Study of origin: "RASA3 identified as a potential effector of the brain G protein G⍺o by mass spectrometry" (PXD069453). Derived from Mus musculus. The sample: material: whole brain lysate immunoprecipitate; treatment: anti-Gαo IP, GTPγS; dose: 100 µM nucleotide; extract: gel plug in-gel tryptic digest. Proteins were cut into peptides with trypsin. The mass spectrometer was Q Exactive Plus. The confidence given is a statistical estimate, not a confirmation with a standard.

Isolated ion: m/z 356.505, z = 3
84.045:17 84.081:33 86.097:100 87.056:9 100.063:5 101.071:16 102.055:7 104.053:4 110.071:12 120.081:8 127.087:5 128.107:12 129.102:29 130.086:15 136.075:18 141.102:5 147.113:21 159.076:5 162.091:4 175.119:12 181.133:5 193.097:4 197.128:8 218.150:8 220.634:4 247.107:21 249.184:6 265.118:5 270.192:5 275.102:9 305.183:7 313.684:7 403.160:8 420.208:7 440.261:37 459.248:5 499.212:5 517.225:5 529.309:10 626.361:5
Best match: EYQLNDSAK
Match probability: 99%
Intensity explained: 63%
Protein match: Guanine nucleotide-binding protein G(o) subunit alpha (Gnao1, P18872)
Peak identities:
m/z 86.10: imm. L/I
m/z 84.08: imm. K-NH3
m/z 129.10: y1-H2O
m/z 147.11: y1
m/z 136.08: imm. Y
m/z 84.05: imm. E-H2O
m/z 101.07: imm. Q
m/z 130.09: y1-NH3
m/z 87.06: imm. N
m/z 275.10: b2-H2O
m/z 218.15: y2
m/z 403.16: b3-H2O
m/z 102.06: a1
m/z 420.21: y4
m/z 305.18: y3
m/z 159.08: SA internal
m/z 517.23: b4-NH3
m/z 265.12: a2